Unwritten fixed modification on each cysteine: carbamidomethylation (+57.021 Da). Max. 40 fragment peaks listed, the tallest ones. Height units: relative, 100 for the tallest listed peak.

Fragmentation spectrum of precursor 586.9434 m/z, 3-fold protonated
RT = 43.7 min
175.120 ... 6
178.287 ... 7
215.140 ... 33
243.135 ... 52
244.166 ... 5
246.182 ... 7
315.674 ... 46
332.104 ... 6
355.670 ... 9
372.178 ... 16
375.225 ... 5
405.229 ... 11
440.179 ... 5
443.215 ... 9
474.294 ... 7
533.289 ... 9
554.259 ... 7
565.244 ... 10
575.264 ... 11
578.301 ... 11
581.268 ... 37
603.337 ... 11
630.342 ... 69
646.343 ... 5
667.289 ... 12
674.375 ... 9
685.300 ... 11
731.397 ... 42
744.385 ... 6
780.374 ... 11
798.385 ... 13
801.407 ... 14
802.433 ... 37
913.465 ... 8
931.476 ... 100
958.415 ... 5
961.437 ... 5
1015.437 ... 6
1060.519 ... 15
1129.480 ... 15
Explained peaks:
- 175.120: y1
- 405.229: y3
- 533.289: y4
- 630.342: y5
- 315.674: y5++
- 744.385: y6
- 801.407: y7
- 961.437: y8
- 554.259: b5
- 685.300: b6
- 798.385: b7
- 958.415: b8
- 1015.437: b9
- 1129.480: b10
- 565.244: b10++
- 667.289: b6-H2O
- 780.374: b7-H2O
- 581.268: parent-NH3+++
- 332.104: internal-CGN
Best hit: ETSHVMLCGNPQMVR [high]
Mods: only the fixed ones | Theoretical neutral mass: 1757.8011 Da | Bonds covered: 9 of 14 | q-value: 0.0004 | Order not shown by the fragments: E1-V5, M13-V14

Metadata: Sample species: Escherichia coli. Sample conditions: fraction: peptide SEC fraction 11. The protease used was trypsin. MS2 spectra: HCD, acquired on Orbitrap Fusion Lumos.